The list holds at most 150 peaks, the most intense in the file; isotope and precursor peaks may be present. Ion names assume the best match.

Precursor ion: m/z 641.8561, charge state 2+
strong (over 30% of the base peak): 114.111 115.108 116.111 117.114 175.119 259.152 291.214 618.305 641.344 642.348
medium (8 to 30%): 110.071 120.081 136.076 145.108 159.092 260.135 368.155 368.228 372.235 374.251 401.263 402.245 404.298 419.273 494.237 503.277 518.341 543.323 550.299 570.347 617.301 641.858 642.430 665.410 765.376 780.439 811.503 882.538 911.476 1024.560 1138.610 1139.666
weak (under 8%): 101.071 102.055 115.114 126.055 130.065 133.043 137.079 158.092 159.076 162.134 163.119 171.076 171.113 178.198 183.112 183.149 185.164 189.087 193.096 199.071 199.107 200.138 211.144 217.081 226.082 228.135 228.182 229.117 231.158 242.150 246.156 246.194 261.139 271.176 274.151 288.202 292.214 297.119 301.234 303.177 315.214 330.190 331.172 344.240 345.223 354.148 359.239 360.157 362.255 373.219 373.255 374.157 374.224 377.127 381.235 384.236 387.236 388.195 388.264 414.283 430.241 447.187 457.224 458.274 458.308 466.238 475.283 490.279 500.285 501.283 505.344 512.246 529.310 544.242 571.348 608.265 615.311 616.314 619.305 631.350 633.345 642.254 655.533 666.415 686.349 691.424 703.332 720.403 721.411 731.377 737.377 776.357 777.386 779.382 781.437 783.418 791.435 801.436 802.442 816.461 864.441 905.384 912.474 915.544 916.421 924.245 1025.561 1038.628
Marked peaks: 101.071 imm Q, 114.111 reporter ion, 115.108 reporter ion, 115.114 reporter ion, 116.111 reporter ion, 117.114 reporter ion, 120.081 imm F, 145.108 tag ion, 231.158 a1, 259.152 b1, 291.214 y1, 344.240 a2, 360.157 IMD internal, 372.235 b2, 401.263 y2-H2O, 402.245 y2-NH3, 419.273 y2, 475.283 a3, 503.277 b3, 518.341 y3, 618.305 b4, 619.305 b4+i, 633.345 prec-NH3^2, 641.858 prec^2, 665.410 y4, 666.415 y4+i, 737.377 a5, 765.376 b5, 780.439 y5, 781.437 y5+i, 864.441 b6, 911.476 y6, 912.474 y6+i, 1024.560 y7, 1025.561 y7+i
Rank 1: [iTRAQ4plex]-NIMDFVQK[iTRAQ4plex]
Conf.: very high, 99%
Other possibilities: none
Theoretical neutral mass: 1281.6995 Da
Error: -1.4 ppm
Intensity explained: 52%
Cleavages seen: 7 of 7
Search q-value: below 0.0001
Protein: Tetraspanin-15 (Tspan15, F7BWT7)
Organism: Mus musculus

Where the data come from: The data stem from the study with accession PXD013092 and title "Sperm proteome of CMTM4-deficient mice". The sample was prepared from Mus musculus. Digestion of the proteins employed trypsin. Recorded on Q Exactive.